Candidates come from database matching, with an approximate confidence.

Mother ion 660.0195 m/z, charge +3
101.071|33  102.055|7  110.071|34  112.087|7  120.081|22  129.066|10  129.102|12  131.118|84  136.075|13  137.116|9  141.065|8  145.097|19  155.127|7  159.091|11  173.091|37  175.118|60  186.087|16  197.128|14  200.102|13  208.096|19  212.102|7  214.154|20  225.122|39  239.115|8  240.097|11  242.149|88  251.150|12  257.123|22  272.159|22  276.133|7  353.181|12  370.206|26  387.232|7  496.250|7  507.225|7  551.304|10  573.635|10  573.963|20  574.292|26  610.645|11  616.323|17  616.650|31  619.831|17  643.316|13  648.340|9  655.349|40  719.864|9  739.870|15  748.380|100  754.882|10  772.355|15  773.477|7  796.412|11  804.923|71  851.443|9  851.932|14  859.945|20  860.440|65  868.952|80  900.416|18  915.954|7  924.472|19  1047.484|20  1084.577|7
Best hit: LQQLGEAHQAETEVLRR 0.99
Modifications: none
Molecular formula: C83H140N28O28
Calculated mass: 1977.0392 Da
Precursor mass error: -1.3 ppm
Matched intensity: 54%
Cleavages seen: 9 of 16
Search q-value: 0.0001
Measured neutral mass: 1977.037 Da
Fragment assignments: 101.071: imm(Q) | 102.055: imm(E) | 110.071: imm(H) | 112.087: imm(R-NH3) | 175.118: y1 | 200.102: int. QA | 214.154: a2 | 225.122: b2-NH3 | 242.149: b2 | 257.123: int. QQ | 353.181: b3-NH3 | 370.206: b3 | 387.232: y6²⁺ | 551.304: y9²⁺ | 619.831: y10²⁺ | 655.349: y11²⁺ | 719.864: y12²⁺ | 739.870: y13-NH3²⁺ | 748.380: y13²⁺ | 796.412: y14-NH3²⁺ | 804.923: y14²⁺ | 859.945: y15-H2O²⁺ | 868.952: y15²⁺ | 924.472: y16-NH3²⁺ | 1084.577: y9-NH3

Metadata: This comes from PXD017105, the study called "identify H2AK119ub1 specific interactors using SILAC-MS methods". Sample species: Homo sapiens. Experimental condition: strain: HEK293T; material: nuclear extract pull-down; extract: mononucleosome pull-down, in-gel digest; bait: H2AK119ub1 mononucleosome and unmodified H2A mononucleosome mixed. For digestion, trypsin was used. Peptides were fragmented with HCD and the spectra were recorded on Q Exactive.